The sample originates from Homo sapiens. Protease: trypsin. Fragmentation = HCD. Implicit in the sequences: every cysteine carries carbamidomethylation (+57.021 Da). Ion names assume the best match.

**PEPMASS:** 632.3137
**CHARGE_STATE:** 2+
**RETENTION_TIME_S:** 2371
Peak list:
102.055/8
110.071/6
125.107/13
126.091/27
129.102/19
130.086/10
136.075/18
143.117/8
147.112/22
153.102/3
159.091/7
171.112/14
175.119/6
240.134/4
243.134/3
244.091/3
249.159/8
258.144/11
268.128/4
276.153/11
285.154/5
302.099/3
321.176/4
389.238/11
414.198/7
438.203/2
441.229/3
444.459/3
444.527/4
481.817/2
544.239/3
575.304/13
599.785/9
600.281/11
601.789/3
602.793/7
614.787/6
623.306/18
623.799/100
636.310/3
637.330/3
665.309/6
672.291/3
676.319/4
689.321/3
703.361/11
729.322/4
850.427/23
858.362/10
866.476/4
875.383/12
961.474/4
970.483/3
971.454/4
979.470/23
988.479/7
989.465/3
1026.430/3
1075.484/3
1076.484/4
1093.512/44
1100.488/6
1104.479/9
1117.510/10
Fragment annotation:
147.112,y1 +K
276.153,y2 +E
389.238,y3 +L
575.304,y5 +GE
703.361,y6 +Q
850.427,y7 +F
979.470,y8 +E
1093.512,y9 +N
171.112,b1 +(+42.01)-K
285.154,b2 +N
414.198,b3 +E
689.321,b5 +FQ
875.383,b7 +GE
438.203,b7^2
988.479,b8 +L
1117.510,b9 +E
129.102,y1-18
130.086,y1-17
258.144,y2-18
1076.484,y9-17
268.128,b2-17
544.239,b4-17
672.291,b5-17
729.322,b6-17
858.362,b7-17
971.454,b8-17
1100.488,b9-17
143.117,a1
623.306,parent-18^2
623.799,parent-17^2
243.134,int EL
244.091,int NE
102.055,imm E
Best candidate: (+42.01)-KNEFQGELEK (high, 99%)
Mods: acetylation on the N-terminus
Elemental formula: C55H86N14O20
Calculated mass: 1262.6143 Da
Precursor mass error: -1.1 ppm
Bonds covered: 8 of 9
Species: Homo sapiens